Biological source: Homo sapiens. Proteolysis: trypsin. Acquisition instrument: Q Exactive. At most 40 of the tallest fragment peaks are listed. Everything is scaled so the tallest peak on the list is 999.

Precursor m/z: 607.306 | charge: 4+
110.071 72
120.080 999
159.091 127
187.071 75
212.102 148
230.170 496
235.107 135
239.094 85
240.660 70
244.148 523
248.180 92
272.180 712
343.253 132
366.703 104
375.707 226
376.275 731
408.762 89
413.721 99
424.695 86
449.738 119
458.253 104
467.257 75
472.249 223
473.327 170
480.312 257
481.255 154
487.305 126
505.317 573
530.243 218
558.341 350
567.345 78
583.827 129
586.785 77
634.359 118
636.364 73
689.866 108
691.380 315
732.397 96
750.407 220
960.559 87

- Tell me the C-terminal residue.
  Lysine, K.

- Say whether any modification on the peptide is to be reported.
  Yes, the peptide bears a TMT 6/10/11-plex tag on the N-terminus, phosphorylation on S4 and a TMT 6/10/11-plex tag on K17.

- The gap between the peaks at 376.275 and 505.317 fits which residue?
  Subtraction gives 129.042, which matches the residue mass of glutamate (E) (129.043).

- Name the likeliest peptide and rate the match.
  1. [TMT6plex]-LHSS[Phospho]NPNLSTLDFGEEK[TMT6plex], 0.90
2. [TMT6plex]-LHS[Phospho]SNPNLSTLDFGEEK[TMT6plex], 0.05
Too few site-determining ions to place the modification firmly.

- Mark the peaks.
  - immonium H, 110.071
- immonium F, 120.080
- int. GE, 187.071
- int. NP, 212.102
- whole tag, 230.170
- b2++, 240.660
- b1, 343.253
- b5-H3PO4++, 375.707
- y1, 376.275
- b5++, 424.695
- b2, 480.312
- b7-H3PO4++, 481.255
- y2-H2O, 487.305
- y2, 505.317
- b7++, 530.243
- b3, 567.345
- b8++, 586.785
- y3, 634.359
- b4-H3PO4, 636.364
- y4, 691.380
- b5-H3PO4, 750.407